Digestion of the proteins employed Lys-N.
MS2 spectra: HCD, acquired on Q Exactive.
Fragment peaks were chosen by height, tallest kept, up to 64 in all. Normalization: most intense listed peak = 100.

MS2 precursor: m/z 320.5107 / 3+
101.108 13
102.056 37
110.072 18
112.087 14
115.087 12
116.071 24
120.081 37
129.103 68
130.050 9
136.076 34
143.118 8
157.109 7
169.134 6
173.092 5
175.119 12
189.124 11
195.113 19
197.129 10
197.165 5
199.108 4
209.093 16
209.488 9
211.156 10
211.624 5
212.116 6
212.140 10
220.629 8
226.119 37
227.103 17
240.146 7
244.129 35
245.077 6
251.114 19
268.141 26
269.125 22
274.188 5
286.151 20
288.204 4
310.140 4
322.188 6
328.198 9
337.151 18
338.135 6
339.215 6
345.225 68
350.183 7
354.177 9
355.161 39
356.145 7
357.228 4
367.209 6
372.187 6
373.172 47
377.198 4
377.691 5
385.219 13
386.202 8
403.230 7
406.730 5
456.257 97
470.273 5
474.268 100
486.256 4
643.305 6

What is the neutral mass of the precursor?
Applying (m/z − 1.00728) × 3 yields 958.510 Da.

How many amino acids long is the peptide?
Residues: 8.

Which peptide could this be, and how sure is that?
KDELERVA, confident

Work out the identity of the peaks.
y2 189.124 | y3 345.225 | y4 474.268 | b2 244.129 | b3 373.172 | b4 486.256 | b6(2+) 386.202 | y3-NH3 328.198 | y4-H2O 456.257 | b2-H2O 226.119 | b2-NH3 227.103 | b3-H2O 355.161 | b3-NH3 356.145 | b6-H2O(2+) 377.198 | b6-NH3(2+) 377.691 | a1 101.108 | internal DE 245.077 | internal ER-H2O 268.141 | internal ER 286.151 | internal ERV-H2O 367.209 | internal ERV 385.219 | immonium E 102.056 | immonium R-NH3 112.087

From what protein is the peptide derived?
Ribosomal_S7 domain-containing protein (A0A1I8GDL2), residues 188 to 195; number of other genes with the same peptide: 3.

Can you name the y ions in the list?
y2, y3 and y4.

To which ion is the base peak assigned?
You are looking at y4 at m/z 474.268, which corresponds to the last 4 residues (ERVA), charge 1+.

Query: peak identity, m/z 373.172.
m/z: 373.172 | Ion: b3 | Description: the first 3 residues (KDE), charge 1+